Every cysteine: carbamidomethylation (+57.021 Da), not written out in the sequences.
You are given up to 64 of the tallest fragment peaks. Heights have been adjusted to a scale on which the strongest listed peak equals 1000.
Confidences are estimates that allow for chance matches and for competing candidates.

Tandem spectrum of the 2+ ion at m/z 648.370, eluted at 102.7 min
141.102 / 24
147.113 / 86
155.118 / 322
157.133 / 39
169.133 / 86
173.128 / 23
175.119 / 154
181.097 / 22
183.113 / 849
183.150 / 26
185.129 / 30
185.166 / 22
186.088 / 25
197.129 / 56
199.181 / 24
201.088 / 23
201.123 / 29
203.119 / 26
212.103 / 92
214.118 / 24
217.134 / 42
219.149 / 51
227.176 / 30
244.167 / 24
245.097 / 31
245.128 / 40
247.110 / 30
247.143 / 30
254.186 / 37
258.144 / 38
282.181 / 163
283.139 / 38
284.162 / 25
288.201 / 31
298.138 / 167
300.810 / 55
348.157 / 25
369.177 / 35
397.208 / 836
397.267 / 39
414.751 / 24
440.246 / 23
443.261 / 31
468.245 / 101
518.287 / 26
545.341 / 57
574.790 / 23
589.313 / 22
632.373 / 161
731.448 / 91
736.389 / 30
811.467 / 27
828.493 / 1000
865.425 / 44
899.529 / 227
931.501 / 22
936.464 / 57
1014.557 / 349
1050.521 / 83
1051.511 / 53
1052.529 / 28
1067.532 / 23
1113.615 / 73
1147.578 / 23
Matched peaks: 155.12 -> a2+, 157.13 -> internal AL-CO, 169.13 -> internal PV-CO, 175.12 -> y1+, 183.11 -> b2+, 185.13 -> internal AL, 197.13 -> internal PV, 254.19 -> a3+, 258.14 -> internal SVA, 282.18 -> b3+, 284.16 -> internal PVS, 288.20 -> y2+, 397.21 -> b4+, 414.75 -> y8++, 468.25 -> b5+, 545.34 -> y5+, 632.37 -> y6+, 811.47 -> y8-NH3+, 828.49 -> y8+, 899.53 -> y9+, 1014.56 -> y10+
First choice: (+26)-VGVDAPVSSVALR - 0.90
Modifications: an acetaldehyde adduct on the N-terminus; Theoretical neutral mass: 1294.7245 Da; Bond coverage: 8 of 12; Species: Rattus norvegicus; Order not fixed by the main ion series: V1-G2, P6-V7, S9-A11

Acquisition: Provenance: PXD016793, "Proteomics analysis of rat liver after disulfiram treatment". Sample from Rattus norvegicus. Conditions of this sample: strain: Sprague-Dawley; material: liver; treatment: disulfiram; dose: 100 mg/kg body weight; medium: standard diet; time: 12 weeks. Peptides were produced with trypsin as the protease. MS/MS on Q Exactive, fragmentation by HCD.